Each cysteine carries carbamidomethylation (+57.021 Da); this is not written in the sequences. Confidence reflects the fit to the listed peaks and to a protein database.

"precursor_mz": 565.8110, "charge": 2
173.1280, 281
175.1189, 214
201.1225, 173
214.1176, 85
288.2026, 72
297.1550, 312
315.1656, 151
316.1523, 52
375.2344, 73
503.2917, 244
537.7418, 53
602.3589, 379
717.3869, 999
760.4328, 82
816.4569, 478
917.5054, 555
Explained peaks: {"internal VT-CO": 173.13, "y1+": 175.12, "internal VT": 201.12, "b3+": 214.12, "y2+": 288.20, "b4-H2O+": 297.16, "b4+": 315.17, "internal TVD": 316.15, "y3+": 375.23, "y4+": 503.29, "y5+": 602.36, "y6+": 717.39, "y7+": 816.46, "y8+": 917.51}
Proposed peptide: GGVTVDVQSLR, very strong, 99%
Modifications: none | Molecular formula: C47H83N15O17 | Monoisotopic mass: 1129.6091 Da | Mass error: -1.5 ppm | Matched intensity: 97% | Bond coverage: 8 of 10 | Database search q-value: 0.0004 | Measured neutral mass: 1129.607 Da | Order taken from the database: G1-V3

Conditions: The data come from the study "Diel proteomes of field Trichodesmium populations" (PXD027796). Sample conditions: organism: Trichodesmium; material: colonies of mixed morphology; setting: open ocean surface, subtropical Atlantic; extract: SDS protein extract, tryptic digest. Proteins were cut into peptides with trypsin. Instrument = Q Exactive HF.